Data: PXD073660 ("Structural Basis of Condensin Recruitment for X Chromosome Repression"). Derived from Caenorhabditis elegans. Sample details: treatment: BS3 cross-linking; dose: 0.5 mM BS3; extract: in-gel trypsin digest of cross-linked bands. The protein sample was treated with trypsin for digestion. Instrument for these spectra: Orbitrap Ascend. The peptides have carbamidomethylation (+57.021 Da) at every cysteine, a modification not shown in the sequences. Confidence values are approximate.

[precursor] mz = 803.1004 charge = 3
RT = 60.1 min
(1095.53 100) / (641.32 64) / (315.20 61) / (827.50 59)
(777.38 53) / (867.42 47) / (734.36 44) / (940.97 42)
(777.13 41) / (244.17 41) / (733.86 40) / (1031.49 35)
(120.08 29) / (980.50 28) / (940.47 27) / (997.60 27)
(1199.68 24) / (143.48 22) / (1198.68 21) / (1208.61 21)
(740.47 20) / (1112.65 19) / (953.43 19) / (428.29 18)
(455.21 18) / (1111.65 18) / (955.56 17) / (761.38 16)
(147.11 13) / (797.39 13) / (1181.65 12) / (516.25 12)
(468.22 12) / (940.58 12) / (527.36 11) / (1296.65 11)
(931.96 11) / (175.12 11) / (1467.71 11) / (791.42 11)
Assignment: [Carbamyl]-RAEIEPEIDLSNGLSNVVIAPK
Est. probability: 0.35
Close rivals: other 0.65
Neutral mass: 2406.279 Da
Peaks accounted for: 147.11 -> y1, 244.17 -> y2, 315.20 -> y3, 428.29 -> y4, 455.21 -> internal PEID, 527.36 -> y5, 734.36 -> b13^2, 740.47 -> y7, 827.50 -> y8, 931.96 -> b17-H2O^2, 940.58 -> y9, 940.97 -> b17^2, 997.60 -> y10, 1111.65 -> y11, 1112.65 -> y11 iso1, 1181.65 -> y12-NH3, 1198.68 -> y12, 1199.68 -> y12 iso1, 1296.65 -> b11, 1467.71 -> b13